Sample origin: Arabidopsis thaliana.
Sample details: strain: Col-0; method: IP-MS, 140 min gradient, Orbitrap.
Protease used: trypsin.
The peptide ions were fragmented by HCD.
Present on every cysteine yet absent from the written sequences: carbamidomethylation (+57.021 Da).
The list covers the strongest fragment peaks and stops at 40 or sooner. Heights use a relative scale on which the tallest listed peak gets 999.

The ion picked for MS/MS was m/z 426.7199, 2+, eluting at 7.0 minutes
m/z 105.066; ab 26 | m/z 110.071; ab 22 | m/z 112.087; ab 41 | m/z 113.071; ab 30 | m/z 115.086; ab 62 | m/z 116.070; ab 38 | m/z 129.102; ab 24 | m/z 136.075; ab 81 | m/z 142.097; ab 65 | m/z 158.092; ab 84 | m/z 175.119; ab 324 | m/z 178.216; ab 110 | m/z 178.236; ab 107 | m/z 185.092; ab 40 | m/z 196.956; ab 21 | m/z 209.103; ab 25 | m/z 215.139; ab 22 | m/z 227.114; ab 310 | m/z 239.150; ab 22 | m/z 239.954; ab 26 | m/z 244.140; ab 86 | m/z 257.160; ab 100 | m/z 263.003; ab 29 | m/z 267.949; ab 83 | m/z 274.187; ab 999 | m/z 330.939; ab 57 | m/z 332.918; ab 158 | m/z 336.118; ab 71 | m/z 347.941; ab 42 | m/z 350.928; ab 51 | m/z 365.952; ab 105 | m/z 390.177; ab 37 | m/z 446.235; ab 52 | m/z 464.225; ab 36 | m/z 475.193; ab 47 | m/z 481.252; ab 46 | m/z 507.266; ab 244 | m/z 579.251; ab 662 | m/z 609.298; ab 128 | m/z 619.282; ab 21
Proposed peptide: SRYGDVR
Reliability: near certain, 99%
Calculated mass: 851.4250 Da; Precursor neutral mass: 851.425 Da; Order taken from the database: S1-R2
Identified fragments:
m/z 105.066; ab 26; ion unassigned | m/z 110.071; ab 22; ion unassigned | m/z 112.087; ab 41; ion Imm-R-NH3 | m/z 113.071; ab 30; ion unassigned | m/z 115.086; ab 62; ion unassigned | m/z 116.070; ab 38; ion unassigned | m/z 129.102; ab 24; ion unassigned | m/z 136.075; ab 81; ion Imm-Y | m/z 142.097; ab 65; ion unassigned | m/z 158.092; ab 84; ion y1-NH3 | m/z 175.119; ab 324; ion y1 | m/z 178.216; ab 110; ion unassigned | m/z 178.236; ab 107; ion unassigned | m/z 185.092; ab 40; ion unassigned | m/z 196.956; ab 21; ion unassigned | m/z 209.103; ab 25; ion unassigned | m/z 215.139; ab 22; ion unassigned | m/z 227.114; ab 310; ion b2-NH3 | m/z 239.150; ab 22; ion unassigned | m/z 239.954; ab 26; ion unassigned | m/z 244.140; ab 86; ion b2 | m/z 257.160; ab 100; ion y2-NH3 | m/z 263.003; ab 29; ion unassigned | m/z 267.949; ab 83; ion unassigned | m/z 274.187; ab 999; ion y2 | m/z 330.939; ab 57; ion unassigned | m/z 332.918; ab 158; ion unassigned | m/z 336.118; ab 71; ion int(YGD) | m/z 347.941; ab 42; ion unassigned | m/z 350.928; ab 51; ion unassigned | m/z 365.952; ab 105; ion unassigned | m/z 390.177; ab 37; ion b3-NH3 | m/z 446.235; ab 52; ion y4 | m/z 464.225; ab 36; ion b4 | m/z 475.193; ab 47; ion unassigned | m/z 481.252; ab 46; ion unassigned | m/z 507.266; ab 244; ion unassigned | m/z 579.251; ab 662; ion b5 | m/z 609.298; ab 128; ion y5 | m/z 619.282; ab 21; ion unassigned